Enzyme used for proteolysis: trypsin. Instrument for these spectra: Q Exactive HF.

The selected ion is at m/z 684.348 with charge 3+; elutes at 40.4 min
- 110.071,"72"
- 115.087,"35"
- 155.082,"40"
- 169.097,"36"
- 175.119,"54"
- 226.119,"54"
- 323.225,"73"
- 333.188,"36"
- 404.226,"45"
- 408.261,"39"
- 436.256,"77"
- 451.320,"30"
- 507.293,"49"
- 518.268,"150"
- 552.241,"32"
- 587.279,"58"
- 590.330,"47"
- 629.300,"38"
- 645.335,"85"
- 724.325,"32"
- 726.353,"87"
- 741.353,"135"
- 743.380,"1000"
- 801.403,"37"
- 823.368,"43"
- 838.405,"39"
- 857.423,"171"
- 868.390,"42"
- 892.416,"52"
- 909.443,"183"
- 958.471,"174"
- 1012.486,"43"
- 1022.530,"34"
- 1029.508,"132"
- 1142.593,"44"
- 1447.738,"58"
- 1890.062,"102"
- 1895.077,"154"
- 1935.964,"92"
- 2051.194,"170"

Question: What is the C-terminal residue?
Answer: Arginine (R).

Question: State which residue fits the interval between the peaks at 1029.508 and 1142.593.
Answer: Between the peaks lies a gap of 113.085, matching leucine or isoleucine (L/I), for which the residue mass is 113.084.

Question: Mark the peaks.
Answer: {"y1 +R": 175.119, "y3 +AS": 333.188, "y4 +A": 404.226, "y5 +N": 518.268, "y7 +PQ": 743.380, "y8 +N": 857.423, "y9 +T": 958.471, "y10 +A": 1029.508, "y11 +L": 1142.593, "b6": 587.279, "b8 +PG": 741.353, "b9 +P": 838.405, "b10 +A": 909.443, "b11 +L": 1022.530, "y6-NH3": 629.300, "y7-NH3": 726.353, "y10-NH3": 1012.486, "y15-NH3": 1447.738, "b8-NH3": 724.325, "b10-NH3": 892.416, "internal PG": 155.082, "internal PA": 169.097, "internal PQ": 226.119, "internal PGPAL": 436.256, "internal PGPALA": 507.293}

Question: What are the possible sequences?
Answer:
  IGNSTNPGPALATNPQNAASR (99%)